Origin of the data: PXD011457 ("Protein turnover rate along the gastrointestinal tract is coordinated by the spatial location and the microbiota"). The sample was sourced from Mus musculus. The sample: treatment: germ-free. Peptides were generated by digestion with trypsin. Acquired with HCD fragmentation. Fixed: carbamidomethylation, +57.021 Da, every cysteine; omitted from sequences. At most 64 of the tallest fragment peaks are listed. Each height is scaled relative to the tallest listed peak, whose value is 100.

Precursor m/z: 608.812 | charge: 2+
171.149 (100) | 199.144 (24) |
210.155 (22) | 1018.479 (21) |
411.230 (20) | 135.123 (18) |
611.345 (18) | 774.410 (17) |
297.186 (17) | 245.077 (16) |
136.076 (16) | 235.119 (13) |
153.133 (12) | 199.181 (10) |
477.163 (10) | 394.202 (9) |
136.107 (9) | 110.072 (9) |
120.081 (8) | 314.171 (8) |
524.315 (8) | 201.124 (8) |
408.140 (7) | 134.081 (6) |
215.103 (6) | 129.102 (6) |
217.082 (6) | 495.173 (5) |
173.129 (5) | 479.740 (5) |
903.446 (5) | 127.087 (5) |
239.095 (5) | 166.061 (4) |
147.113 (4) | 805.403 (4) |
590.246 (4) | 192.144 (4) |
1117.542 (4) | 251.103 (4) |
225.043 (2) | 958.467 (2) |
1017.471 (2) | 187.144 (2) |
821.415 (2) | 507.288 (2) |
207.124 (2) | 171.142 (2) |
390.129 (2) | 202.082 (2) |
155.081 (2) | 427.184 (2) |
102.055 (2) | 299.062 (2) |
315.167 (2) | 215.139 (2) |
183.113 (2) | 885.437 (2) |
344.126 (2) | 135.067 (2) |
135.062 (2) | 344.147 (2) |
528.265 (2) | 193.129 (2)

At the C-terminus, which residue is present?
Residue: lysine (K).

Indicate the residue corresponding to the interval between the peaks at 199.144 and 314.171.
Gap 115.027: aspartate (D), residue mass 115.027.

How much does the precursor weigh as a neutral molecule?
It is 1215.609 Da, since (m/z − 1.00728) × 2 gives that value.

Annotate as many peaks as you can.
y1 +K(+6.02) = 153.133; y2 +G = 210.155; y3 +S = 297.186; y4 +N = 411.230; y5 +L = 524.315; y6 +S = 611.345; y7 +Y = 774.410; y8 +E = 903.446; y9 +D = 1018.479; y10 +V = 1117.542; b2 +VV = 199.144; b3 +D = 314.171; y1-H2O = 135.123; y1-NH3 = 136.107; y2-H2O = 192.144; y2-NH3 = 193.129; y4-NH3 = 394.202; y5-NH3 = 507.288; y8-H2O = 885.437; a2 = 171.149; internal SL-CO = 173.129; internal SL-H2O = 183.113; internal SL = 201.124; internal NS = 202.082; internal VD = 215.103; internal DE-CO = 217.082; internal DE = 245.077; internal YS = 251.103; internal SLN = 315.167; internal VDE = 344.147; internal DEY-H2O = 390.129; internal DEY = 408.140; internal DEYS = 495.173; imm(E) = 102.055; imm(Y) = 136.076

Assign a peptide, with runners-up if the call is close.
1) VVDEYSLNSGK(+6.02), 99%

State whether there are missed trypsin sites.
The peptide contains none.

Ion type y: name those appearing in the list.
y1, y2, y3, y4, y5, y6, y7, y8, y9 and y10.